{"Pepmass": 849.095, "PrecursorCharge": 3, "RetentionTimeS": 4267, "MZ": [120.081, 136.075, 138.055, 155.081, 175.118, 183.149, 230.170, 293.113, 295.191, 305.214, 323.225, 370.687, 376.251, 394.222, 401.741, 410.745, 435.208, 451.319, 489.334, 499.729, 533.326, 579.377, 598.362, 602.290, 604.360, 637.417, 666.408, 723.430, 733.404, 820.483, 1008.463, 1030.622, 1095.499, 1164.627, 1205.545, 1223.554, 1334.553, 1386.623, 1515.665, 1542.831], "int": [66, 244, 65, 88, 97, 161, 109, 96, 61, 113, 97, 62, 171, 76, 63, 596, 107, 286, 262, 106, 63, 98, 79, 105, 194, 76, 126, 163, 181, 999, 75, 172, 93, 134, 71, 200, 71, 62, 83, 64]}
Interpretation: (tmtpro)-AIDEDC(cam)SQYEPIPGSQK(tmtpro), probability 99%
Mods: a TMTpro tag on the N-terminus, carbamidomethylation on C6 and a TMTpro tag on K17
Calculated monoisotopic mass: 2544.2663 Da
Matched intensity: 74%
Bond coverage: 14 of 16
Stretches of unproven order: D5-C6, P11-I12
Peaks accounted for: 136.075: imm Y, 155.081: internal-PG, 293.113: internal-YE, 305.214: whole tag, 376.251: b1, 401.741: y5-H2O++, 410.745: y5++, 451.319: y1, 489.334: b2, 579.377: y2, 604.360: b3, 666.408: y3, 723.430: y4, 733.404: b4, 820.483: y5, 1008.463: b6, 1030.622: y7, 1095.499: b7, 1205.545: b8-H2O, 1223.554: b8, 1386.623: b9, 1515.665: b10

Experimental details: Species of origin: Homo sapiens. The enzyme used for digestion was trypsin. The instrument in this experiment was Orbitrap Exploris 480; ions were fragmented by HCD.